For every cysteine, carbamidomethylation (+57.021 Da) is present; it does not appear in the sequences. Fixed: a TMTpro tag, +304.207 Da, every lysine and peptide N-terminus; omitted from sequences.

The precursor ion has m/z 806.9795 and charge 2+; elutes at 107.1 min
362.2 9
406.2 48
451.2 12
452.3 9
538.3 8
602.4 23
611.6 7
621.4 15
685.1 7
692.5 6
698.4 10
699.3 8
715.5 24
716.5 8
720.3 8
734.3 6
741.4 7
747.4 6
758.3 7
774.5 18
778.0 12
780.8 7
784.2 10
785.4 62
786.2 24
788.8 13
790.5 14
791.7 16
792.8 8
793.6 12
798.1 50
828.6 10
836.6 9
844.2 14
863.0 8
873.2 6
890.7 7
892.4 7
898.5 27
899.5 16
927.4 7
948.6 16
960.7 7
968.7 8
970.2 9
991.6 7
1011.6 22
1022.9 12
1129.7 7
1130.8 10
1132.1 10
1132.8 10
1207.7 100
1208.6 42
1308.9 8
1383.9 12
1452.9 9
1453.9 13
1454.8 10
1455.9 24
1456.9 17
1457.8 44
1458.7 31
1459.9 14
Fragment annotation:
b1+: 406.2
y1+: 451.2
y2+: 538.3
b3+: 602.4
y3+: 698.4
b4+: 715.5
b4+ iso1: 716.5
y4+: 785.4
y4+ iso1: 786.2
precursor-H2O++: 798.1
b5+: 828.6
y5+: 898.5
y5+ iso1: 899.5
y6+: 1011.6
y8+: 1207.7
y8+ iso1: 1208.6
Top hit: TPVLLSCSK - 99%
Modified residues: only the fixed ones
Elemental formula: C59[13C]14H127N13[15N]4O20S
Calculated mass: 1611.9515 Da
Precursor error: -4.4 ppm
Explained intensity: 47%
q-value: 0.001
Protein: Alsin (ALS2, Q96Q42)
Location: 658-666
Protein's organism: Homo sapiens
Neutral mass: 1611.944 Da
Order taken from the database: P2-V3

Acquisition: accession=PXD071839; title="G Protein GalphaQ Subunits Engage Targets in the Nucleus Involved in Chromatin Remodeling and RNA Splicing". Sample source (organism): Homo sapiens. Sample details: strain: HEK293A; material: cells; extract: streptavidin pulldown of biotinylated proteins; multiplexed conditions: Galphaq(Q209L)-TurboID, Galphaq(wild type)-TurboID, TurboID-CaaX control. Cleaved with trypsin. Peptides were fragmented with CID and the spectra were recorded on Orbitrap Fusion. Fragment tolerance: 0.5 m/z.